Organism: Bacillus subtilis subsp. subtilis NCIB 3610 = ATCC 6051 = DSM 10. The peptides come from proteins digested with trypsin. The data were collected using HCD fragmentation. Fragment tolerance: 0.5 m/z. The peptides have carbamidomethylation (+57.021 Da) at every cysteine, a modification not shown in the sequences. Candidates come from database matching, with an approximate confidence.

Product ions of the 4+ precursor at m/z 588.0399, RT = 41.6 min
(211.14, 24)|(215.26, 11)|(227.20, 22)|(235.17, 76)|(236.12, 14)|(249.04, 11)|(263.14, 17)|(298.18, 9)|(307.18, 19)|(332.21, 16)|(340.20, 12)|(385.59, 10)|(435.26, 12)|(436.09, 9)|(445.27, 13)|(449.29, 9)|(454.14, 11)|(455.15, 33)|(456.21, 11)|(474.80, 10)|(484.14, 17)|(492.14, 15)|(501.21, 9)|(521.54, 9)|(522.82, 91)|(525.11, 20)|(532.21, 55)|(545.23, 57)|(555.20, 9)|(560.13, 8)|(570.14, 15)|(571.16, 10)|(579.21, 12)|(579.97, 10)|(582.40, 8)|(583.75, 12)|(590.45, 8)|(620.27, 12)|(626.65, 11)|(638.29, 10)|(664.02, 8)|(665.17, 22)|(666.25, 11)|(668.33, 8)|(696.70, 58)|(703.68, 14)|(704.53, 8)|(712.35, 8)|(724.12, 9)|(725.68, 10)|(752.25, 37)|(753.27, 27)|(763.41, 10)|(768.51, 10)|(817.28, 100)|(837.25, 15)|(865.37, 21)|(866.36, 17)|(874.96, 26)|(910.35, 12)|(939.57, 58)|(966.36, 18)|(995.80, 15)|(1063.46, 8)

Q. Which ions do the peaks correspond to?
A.
ion	m/z
a2+	235.17
b2+	263.14
y2+	307.18
a3+	332.21
y3+	454.14
b4-H2O+	455.15
b4-H2O+ isotope	456.21
y4+	525.11
y13+++	545.23
y5+	638.29
y10++	668.33
y17+++	696.70
b12++	724.12
y12++	768.51
y13++	817.28
y16++	995.80

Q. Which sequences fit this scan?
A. YVPIEDPEAFREQHLAFCK (99%)

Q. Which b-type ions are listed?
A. b2 and b12.